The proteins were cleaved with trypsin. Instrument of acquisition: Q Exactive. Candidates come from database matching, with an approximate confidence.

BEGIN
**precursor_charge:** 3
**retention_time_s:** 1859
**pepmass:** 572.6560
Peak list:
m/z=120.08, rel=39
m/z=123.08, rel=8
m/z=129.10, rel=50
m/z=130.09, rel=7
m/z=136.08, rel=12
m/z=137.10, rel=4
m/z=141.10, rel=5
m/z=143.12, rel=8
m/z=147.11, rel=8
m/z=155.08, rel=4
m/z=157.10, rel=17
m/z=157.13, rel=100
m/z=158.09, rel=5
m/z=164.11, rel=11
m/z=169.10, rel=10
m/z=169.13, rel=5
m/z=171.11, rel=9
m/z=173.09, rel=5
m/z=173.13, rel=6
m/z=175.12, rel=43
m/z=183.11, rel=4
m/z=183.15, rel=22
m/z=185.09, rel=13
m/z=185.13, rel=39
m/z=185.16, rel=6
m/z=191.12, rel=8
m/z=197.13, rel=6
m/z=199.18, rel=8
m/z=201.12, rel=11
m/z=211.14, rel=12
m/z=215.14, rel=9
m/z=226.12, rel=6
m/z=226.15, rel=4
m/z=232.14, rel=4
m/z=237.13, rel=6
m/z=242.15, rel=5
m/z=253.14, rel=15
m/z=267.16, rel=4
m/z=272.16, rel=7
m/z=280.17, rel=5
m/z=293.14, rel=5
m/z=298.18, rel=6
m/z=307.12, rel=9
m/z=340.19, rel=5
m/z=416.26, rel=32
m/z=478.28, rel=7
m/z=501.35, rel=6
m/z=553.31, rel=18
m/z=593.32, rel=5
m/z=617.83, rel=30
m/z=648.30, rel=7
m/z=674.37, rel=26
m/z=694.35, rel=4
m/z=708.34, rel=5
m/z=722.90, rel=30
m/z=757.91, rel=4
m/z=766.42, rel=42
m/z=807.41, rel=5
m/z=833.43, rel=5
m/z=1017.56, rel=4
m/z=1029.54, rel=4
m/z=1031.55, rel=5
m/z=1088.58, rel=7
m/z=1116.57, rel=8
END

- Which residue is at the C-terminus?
  The residue is arginine (R).

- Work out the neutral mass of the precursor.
  Taking the proton mass 1.00728 off the m/z and then multiplying by 3 gives 1714.946 Da.

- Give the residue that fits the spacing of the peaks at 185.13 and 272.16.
  Gap of 87.03 observed, consistent with residue mass 87.03 for serine (S).

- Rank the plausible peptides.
  1. AISPLEAAIRYDLQR - 0.99

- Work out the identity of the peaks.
  157.13: a2
175.12: y1
766.42: y13²⁺
185.13: b2
416.26: y3
617.83: y10²⁺
722.90: y12²⁺
674.37: y11²⁺
183.15: internal PL-CO
553.31: y9²⁺
157.10: internal SP-CO
185.09: internal SP
211.14: internal PL
136.08: imm Y
201.12: internal IS
1088.58: y9-NH3
272.16: b3
298.18: internal ISP
173.13: internal IS-CO
833.43: y6-NH3
280.17: internal ISP-H2O
158.09: y1-NH3
242.15: internal LQ
340.19: internal PLE
183.11: internal IS-H2O
757.91: y13-NH3²⁺
694.35: y5
1017.56: y8-NH3